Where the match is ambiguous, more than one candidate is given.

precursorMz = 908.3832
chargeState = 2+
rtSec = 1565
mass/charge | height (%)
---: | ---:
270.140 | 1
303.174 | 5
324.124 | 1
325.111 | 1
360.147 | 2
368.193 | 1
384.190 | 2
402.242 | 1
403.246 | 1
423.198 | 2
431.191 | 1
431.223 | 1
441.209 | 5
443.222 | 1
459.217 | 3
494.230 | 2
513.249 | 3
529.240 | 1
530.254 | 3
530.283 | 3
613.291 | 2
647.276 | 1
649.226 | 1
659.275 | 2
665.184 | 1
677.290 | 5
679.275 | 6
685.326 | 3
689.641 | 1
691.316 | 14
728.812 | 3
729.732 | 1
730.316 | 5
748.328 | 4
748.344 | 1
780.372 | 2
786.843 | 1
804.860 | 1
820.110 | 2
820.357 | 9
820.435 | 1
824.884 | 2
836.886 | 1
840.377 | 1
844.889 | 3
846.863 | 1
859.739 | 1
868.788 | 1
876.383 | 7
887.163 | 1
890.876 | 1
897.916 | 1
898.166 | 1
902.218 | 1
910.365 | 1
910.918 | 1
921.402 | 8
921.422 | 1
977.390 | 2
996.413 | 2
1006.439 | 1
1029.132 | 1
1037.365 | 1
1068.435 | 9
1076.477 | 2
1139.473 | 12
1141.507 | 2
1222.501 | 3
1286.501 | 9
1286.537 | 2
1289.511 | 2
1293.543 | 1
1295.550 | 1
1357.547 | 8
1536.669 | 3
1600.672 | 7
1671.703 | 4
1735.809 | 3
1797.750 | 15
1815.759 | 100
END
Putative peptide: SGAGSVAM(+15.99)AM(+15.99)TEC(+57.02)EVGAR
Conf.: high
Modified residues: oxidation on M8, oxidation on M10 and carbamidomethylation on C13
Molecular formula: C69H118N22O29S3
Monoisotopic mass: 1814.7597 Da
Matched intensity: 73%
Peak assignments: [(303.17, "y3"), (360.15, "b5"), (402.24, "y4"), (431.22, "a6"), (441.21, "b6-H2O"), (459.22, "b6"), (530.25, "b7"), (613.29, "b8-CH4SO"), (647.28, "y12-CH4SO++"), (659.28, "b8-H2O"), (677.29, "b8"), (679.28, "y12++"), (691.32, "y6"), (728.81, "y13++"), (730.32, "b9-H2O"), (748.33, "b9"), (820.36, "y7"), (876.38, "precursor-CH4SO++"), (921.40, "y8"), (996.41, "b11"), (1068.44, "y9"), (1139.47, "y10"), (1286.50, "y11"), (1293.54, "y12-CH4SO"), (1357.55, "y12"), (1536.67, "y15-CH4SO"), (1600.67, "y15"), (1671.70, "y16"), (1815.76, "precursor")]

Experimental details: Enzyme used for proteolysis: trypsin. Source instrument: timsTOF Pro.